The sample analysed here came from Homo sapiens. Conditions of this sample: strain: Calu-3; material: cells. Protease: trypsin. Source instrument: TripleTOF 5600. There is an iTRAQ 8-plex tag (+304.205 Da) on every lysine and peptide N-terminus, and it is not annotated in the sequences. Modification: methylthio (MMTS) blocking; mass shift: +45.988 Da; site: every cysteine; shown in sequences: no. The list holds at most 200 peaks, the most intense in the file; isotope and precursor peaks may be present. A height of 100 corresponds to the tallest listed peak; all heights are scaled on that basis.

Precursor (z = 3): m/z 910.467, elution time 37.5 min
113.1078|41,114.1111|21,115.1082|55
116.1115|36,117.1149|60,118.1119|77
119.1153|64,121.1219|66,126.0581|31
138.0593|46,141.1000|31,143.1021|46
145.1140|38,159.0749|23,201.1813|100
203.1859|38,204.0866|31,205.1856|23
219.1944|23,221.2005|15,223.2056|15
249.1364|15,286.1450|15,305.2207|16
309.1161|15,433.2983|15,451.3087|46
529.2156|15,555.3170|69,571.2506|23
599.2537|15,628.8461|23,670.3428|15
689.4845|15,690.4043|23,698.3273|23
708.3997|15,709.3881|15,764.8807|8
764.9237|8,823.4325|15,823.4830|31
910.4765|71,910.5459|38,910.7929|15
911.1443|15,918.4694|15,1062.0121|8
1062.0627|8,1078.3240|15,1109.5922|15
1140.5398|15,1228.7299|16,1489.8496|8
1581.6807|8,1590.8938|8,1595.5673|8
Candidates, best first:
1) KQEDFMTTMDANEEK, probability 90%
Formula: C95[13C]21H189N28[15N]3O39S2; Calculated mass: 2728.3816 Da; Intensity explained: 39%; Bond coverage: 7 of 14; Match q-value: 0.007; Source protein: Spectrin beta chain, non-erythrocytic 1 (SPTBN1, Q01082); Protein positions: 1210-1224; Organism: Homo sapiens
Labelled peaks: 113.1078 tag reporter, 114.1111 tag reporter, 115.1082 tag reporter, 116.1115 tag reporter, 117.1149 tag reporter, 118.1119 tag reporter, 119.1153 tag reporter, 121.1219 tag reporter, 451.3087 y1, 555.3170 b4(2+), 628.8461 b5(2+), 709.3881 y3, 823.4325 y4, 918.4694 b10(2+), 1140.5398 y7